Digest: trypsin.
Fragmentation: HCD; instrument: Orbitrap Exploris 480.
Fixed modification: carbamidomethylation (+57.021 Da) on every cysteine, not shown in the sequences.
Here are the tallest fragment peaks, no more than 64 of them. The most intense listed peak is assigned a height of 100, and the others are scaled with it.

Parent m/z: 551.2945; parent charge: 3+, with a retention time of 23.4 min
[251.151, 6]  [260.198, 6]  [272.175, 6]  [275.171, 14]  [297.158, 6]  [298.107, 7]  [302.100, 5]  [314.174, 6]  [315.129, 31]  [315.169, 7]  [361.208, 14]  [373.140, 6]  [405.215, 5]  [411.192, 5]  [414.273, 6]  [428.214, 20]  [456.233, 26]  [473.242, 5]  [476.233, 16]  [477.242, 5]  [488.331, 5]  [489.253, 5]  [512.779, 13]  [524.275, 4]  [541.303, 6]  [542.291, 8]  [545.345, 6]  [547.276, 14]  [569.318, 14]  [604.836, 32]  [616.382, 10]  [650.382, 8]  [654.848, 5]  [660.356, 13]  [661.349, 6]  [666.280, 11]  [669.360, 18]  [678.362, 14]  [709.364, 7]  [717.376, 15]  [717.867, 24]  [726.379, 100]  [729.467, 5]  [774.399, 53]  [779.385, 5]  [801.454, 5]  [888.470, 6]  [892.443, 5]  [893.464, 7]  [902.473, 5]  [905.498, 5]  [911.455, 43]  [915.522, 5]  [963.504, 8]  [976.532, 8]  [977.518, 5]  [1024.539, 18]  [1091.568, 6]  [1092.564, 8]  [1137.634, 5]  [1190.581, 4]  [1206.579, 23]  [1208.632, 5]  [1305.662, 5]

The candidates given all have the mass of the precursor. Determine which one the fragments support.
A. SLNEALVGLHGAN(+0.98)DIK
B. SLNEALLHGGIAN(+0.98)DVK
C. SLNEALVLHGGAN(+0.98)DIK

Which one? B, SLNEALLHGGIAN(+0.98)DVK. Matched b and y ions: 10 for A, 16 for B and 10 for C.

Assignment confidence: very strong, 99%
Labelled peaks:
726.379 y14++
774.399 y8
911.455 y9
604.836 y12++
315.129 internal-NEA
456.233 y9++
717.867 y14-NH3++
428.214 internal-LNEA
1024.539 y10
669.360 y13++
476.233 y4
717.376 y7
547.276 y5
361.208 y3
569.318 y11++
660.356 y6
512.779 y10++
893.464 y9-H2O
315.169 b3
297.158 b3-H2O
251.151 internal-LH
314.174 internal-EAL
302.100 internal-AN(+0.98)D
1137.634 y11